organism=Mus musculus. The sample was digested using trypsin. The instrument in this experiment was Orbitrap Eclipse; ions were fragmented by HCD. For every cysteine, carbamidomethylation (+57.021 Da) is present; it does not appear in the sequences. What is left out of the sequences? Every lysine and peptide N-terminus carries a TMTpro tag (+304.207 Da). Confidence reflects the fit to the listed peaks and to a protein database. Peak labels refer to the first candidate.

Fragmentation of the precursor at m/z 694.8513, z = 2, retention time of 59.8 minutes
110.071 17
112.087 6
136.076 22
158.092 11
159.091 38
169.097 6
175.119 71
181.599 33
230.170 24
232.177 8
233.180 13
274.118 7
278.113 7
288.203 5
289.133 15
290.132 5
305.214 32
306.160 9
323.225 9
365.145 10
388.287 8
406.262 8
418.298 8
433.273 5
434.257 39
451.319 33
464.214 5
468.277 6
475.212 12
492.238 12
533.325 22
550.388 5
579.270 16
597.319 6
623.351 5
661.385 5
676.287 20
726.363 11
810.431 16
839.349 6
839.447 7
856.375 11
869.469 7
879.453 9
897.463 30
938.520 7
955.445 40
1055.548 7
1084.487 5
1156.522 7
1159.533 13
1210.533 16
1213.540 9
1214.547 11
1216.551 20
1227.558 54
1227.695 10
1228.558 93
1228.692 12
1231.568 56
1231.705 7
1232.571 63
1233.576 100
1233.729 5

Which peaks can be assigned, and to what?
175.119  y1 +R
306.160  y2 +M
492.238  y3 +W
579.270  y4 +S
856.375  y6 +YN
955.445  y7 +V
434.257  b1 +E
533.325  b2 +V
810.431  b4 +YN
897.463  b5 +S
158.092  y1-NH3
289.133  y2-NH3
475.212  y3-NH3
676.287  y5-NH3
839.349  y6-NH3
879.453  b5-H2O
406.262  a1
869.469  a5
365.145  internal YNS
464.214  internal VYNS
112.087  imm. R-NH3
136.076  imm. Y
159.091  imm. W
305.214  cleaved tag

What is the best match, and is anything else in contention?
EVYNSWMR 99%

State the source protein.
Peroxisomal trans-2-enoyl-CoA reductase (Pecr, Q99MZ7), residues 141 to 148.

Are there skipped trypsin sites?
No missed sites.

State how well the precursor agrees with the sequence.
The theoretical m/z is 694.8512, which gives an error of +0.1 ppm.